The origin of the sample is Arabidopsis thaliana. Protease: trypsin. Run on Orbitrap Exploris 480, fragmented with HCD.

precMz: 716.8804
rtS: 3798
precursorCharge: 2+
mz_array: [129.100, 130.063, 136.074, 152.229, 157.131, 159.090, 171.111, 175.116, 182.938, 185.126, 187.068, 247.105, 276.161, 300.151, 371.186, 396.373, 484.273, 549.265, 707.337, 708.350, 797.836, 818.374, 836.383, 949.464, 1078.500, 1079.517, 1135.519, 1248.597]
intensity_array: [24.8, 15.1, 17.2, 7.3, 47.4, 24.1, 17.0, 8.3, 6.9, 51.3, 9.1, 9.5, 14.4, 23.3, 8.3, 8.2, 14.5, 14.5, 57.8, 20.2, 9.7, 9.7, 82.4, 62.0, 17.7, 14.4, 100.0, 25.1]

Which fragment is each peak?
m/z 175.116: y1 +R
m/z 276.161: y2 +T
m/z 549.265: y4 +C(cam)I
m/z 707.337: y6 +GT
m/z 836.383: y7 +E
m/z 949.464: y8 +I
m/z 1078.500: y9 +E
m/z 1135.519: y10 +G
m/z 1248.597: y11 +L
m/z 185.126: b2 +AL
m/z 484.273: b5 +LGE
m/z 818.374: y7-H2O
m/z 157.131: a2
m/z 708.350: precursor-NH3 2+
m/z 171.111: int. LG
m/z 187.068: int. GE
m/z 300.151: int. LGE

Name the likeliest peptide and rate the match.
  ALLGEIEGTC(cam)ITR	confident

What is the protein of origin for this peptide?
DNA-directed RNA polymerase subunit alpha (rpoA, P56762), residues 52 to 64.